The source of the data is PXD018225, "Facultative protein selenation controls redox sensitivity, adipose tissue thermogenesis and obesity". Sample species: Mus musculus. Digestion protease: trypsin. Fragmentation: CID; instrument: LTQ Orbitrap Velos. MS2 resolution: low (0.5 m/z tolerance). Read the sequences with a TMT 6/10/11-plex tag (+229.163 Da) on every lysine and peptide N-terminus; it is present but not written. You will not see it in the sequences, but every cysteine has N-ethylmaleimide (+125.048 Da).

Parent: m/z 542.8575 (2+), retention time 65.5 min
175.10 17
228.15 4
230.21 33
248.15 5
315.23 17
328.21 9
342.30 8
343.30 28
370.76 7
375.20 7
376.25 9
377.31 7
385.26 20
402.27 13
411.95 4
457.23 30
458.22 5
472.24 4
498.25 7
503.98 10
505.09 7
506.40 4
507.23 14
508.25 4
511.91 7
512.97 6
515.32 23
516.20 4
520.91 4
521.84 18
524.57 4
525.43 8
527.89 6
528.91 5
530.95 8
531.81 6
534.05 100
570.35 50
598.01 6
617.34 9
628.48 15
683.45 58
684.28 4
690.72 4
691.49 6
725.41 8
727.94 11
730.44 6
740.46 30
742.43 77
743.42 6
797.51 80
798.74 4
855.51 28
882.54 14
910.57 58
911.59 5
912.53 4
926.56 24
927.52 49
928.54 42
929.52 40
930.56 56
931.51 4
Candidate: LNILGGLR (99%)
Mods: only the fixed ones
Elemental formula: C46[13C]4H90N13[15N]O12
Theoretical neutral mass: 1083.6967 Da
Precursor error: +3.4 ppm
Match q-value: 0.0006
Residues the ladder does not order: none
Peak identities: 175.10: y1, 402.27: y4, 515.32: y5, 628.48: y6, 742.43: y7, 343.30: b1, 457.23: b2, 570.35: b3, 683.45: b4, 740.46: b5, 797.51: b6, 910.57: b7, 328.21: y3-NH3, 385.26: y4-NH3, 498.25: y5-NH3, 725.41: y7-NH3, 315.23: a1, 882.54: a7, 534.05: precursor-H2O^2+, 458.22: b2 iso1, 516.20: y5 iso1, 684.28: b4 iso1, 743.42: y7 iso1, 911.59: b7 iso1